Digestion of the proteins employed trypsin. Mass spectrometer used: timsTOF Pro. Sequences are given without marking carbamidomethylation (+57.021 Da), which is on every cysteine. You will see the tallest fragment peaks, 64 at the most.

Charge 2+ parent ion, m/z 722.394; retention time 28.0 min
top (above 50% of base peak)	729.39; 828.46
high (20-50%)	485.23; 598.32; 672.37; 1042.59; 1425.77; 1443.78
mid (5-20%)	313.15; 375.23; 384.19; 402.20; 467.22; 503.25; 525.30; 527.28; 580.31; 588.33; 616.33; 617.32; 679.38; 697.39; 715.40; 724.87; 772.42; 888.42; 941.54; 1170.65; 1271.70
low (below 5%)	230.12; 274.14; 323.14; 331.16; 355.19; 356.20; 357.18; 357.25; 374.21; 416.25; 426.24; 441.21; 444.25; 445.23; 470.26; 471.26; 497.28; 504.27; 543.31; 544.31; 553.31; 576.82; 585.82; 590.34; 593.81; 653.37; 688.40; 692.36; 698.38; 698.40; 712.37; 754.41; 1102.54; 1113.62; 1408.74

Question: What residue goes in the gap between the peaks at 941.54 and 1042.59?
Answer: The separation is 101.05, consistent with threonine (T) at residue mass 101.05.

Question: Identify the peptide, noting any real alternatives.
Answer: TATGATIVGPAEVTR 0.99

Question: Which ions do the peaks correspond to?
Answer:
729.39  y7+
828.46  y8+
1443.78  prec+
598.32  b7-H2O+
672.37  y6+
1042.59  y10+
485.23  b6-H2O+
941.54  y9+
715.40  b8+
1271.70  y13+
384.19  b5-H2O+
313.15  b4-H2O+
697.39  b8-H2O+
503.25  b6+
772.42  b9+
616.33  b7+
588.33  a7+
1170.65  y12+
402.20  b5+
375.23  y3+
1113.62  y11+
356.20  y7-H2O++
754.41  b9-H2O+
585.82  y12++
274.14  b3+
331.16  b4+
504.27  y4+
712.37  y7-NH3+
576.82  y12-H2O++